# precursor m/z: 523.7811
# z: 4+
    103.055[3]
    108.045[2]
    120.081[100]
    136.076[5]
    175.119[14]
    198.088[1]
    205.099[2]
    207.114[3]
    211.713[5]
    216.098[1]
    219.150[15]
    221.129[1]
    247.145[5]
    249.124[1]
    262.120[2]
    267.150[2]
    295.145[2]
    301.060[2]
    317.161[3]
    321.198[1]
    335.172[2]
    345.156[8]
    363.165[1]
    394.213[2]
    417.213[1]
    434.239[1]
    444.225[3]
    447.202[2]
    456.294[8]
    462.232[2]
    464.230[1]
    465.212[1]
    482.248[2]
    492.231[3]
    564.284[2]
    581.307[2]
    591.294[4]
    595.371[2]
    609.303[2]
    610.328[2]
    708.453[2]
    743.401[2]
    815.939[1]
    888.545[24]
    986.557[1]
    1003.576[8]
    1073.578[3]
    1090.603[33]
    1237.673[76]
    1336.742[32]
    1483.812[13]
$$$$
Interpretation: VFGGTFFVFSDYLRPAIR
Probability correct: 99%
Mods: none
Precursor error: +0.5 ppm
Intensity explained: 89%
Bond coverage: 10 of 17
Source protein: Transketolase (tkt, P45694)
Position in protein: 429-446
Protein's organism: Bacillus subtilis
Observed mass: 2091.095 Da
Order not fixed by the main ion series: V1-F2, G3-T5, Y12-R14, P15-I17
Peak annotations:
Imm-F: 120.081
Imm-Y: 136.076
y_1: 175.119
internal GGT-H2O: 198.088
internal FG: 205.099
internal GGT: 216.098
a_2: 219.150
internal TF-CO: 221.129
b_2: 247.145
internal TF: 249.124
internal FGG: 262.120
internal FF-CO: 267.150
internal FF: 295.145
internal FGGT: 363.165
internal FFV: 394.213
a_5: 434.239
b_5-H2O: 444.225
y_4: 456.294
b_5: 462.232
a_6: 581.307
b_6-H2O: 591.294
y_5-NH3: 595.371
b_6: 609.303
y_6-NH3: 708.453
y_13^2: 815.939
y_7: 888.545
y_8: 1003.576
y_9-NH3: 1073.578
y_9: 1090.603
y_10: 1237.673
y_11: 1336.742
y_12: 1483.812

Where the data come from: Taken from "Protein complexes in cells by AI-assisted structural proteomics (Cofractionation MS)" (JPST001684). In terms of species, the sample is from Bacillus subtilis subsp. subtilis str. 168. Experimental condition: strain: 168. Digestion was done with trypsin. Analysis was carried out on Q Exactive.